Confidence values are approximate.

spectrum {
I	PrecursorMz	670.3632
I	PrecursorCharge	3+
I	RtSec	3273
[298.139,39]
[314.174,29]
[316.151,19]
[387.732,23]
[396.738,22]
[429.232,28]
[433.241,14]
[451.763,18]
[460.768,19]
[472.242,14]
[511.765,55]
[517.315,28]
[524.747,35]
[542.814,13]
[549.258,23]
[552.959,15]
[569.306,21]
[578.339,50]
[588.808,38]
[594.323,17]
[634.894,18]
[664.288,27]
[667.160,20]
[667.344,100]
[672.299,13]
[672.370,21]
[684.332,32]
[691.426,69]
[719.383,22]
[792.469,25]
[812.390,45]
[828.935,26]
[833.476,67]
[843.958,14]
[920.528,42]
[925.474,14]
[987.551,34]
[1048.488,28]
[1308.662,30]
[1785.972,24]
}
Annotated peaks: b3-H2O 298.14; b3 316.15; b4 429.23; y8++ 511.77; b10++ 542.81; y4 569.31; y10++ 588.81; y5 684.33; y6 812.39; b7 833.48; y7 925.47; b9 987.55
Peptide call: DTVIKYLPGPLQDM(+15.99)FKK [50%]; else DTVLKYLPGPLQDM(+15.99)FKK [50%]

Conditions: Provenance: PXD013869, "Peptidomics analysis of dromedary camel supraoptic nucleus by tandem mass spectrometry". Source species: Camelus dromedarius. Sample details: run type: fraction series; material: supraoptic nucleus; setting: winter; extract: aqueous 2,5-dihydroxybenzoic acid extract, C18 HPLC fraction. Peptides analyzed as is, no protease digest. Mass spectrometer: impact HD.